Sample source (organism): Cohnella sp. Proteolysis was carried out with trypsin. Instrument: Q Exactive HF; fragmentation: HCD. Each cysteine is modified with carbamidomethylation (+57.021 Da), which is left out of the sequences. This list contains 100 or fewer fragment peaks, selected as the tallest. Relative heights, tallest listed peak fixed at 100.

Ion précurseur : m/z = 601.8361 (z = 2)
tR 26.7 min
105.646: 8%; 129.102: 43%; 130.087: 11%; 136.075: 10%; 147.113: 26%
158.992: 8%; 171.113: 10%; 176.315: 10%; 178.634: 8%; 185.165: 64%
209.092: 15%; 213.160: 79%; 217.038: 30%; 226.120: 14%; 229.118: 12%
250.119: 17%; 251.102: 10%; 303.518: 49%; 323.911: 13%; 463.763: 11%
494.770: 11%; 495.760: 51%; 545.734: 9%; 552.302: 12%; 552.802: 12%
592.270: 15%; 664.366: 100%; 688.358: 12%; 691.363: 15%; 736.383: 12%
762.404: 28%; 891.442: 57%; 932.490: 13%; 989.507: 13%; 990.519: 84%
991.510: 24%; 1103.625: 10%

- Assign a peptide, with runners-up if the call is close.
  * VLVEASAKEEK (0.99)

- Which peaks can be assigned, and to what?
  129.10 y1-H2O | 130.09 y1-NH3 | 147.11 y1 | 185.17 a2 | 213.16 b2 | 229.12 int. VE | 495.76 y9^2 | 552.30 y10^2 | 552.80 y10^2 13C | 691.36 y6 | 762.40 y7 | 891.44 y8 | 990.52 y9

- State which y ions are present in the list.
  y1, y6, y7, y8, y9 and y10.

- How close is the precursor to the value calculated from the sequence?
  The computed m/z is 601.8350; the error is therefore +1.9 ppm.

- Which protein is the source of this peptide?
  Co-chaperonin GroES (groES, A0ABT6TBL6, Cohnella hashimotonis), residues 9 to 19.

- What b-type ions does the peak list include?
  b2.